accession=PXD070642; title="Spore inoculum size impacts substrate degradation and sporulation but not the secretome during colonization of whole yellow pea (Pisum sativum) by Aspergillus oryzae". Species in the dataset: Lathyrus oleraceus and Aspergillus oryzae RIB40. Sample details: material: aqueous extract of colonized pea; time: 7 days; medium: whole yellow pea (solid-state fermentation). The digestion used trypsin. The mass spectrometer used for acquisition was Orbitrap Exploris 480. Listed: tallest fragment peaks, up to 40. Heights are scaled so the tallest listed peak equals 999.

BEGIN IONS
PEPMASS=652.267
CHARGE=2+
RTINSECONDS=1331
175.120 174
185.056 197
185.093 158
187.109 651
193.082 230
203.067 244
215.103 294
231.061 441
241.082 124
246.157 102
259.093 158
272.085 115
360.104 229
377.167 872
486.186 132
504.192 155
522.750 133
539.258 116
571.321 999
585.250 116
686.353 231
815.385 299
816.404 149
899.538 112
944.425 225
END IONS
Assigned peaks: 175.120 (y1); 203.067 (a2); 231.061 (b2); 241.082 (internal EE-H2O); 246.157 (y2); 259.093 (internal EE); 360.104 (b3); 571.321 (y5); 686.353 (y6); 815.385 (y7); 944.425 (y8)
Peptide: DDEEEDPEVAR - 0.99
Modified residues: none
Calculated monoisotopic mass: 1302.5212 Da
Explained intensity: 48%
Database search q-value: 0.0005
Taxon: Aspergillus oryzae
Neutral mass: 1302.519 Da
Cleavage: one end was not made by the enzyme
Residues the ladder does not order: P7-V9